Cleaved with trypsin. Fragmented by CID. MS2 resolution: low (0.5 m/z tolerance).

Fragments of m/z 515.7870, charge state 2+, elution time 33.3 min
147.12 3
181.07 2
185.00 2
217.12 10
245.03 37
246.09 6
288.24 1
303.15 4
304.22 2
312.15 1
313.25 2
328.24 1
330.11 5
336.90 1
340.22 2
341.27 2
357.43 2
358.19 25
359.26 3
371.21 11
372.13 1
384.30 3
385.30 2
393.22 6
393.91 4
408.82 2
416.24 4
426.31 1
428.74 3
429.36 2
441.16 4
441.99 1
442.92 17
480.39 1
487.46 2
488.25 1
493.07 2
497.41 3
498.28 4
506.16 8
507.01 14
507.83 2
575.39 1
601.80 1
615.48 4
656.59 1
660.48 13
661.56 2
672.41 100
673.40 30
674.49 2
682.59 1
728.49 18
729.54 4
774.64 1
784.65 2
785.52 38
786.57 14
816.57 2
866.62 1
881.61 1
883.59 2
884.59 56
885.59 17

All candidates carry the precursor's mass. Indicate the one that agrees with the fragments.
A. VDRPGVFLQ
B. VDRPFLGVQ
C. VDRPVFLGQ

Choice B (VDRPFLGVQ). Matched b and y ion counts: 8 for A, 14 for B and 8 for C.

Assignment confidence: high
Peak annotations:
884.59: b8
785.52: b7
728.49: b6
885.59: b8 13C
442.92: b8(2+)
507.01: precursor-H2O(2+)
786.57: b7 13C
660.48: y6
371.21: b3
729.54: b6 13C
615.48: b5
416.24: y4
303.15: y3
147.12: y1
408.82: y7(2+)
816.57: y7
661.56: y6 13C
372.13: b3 13C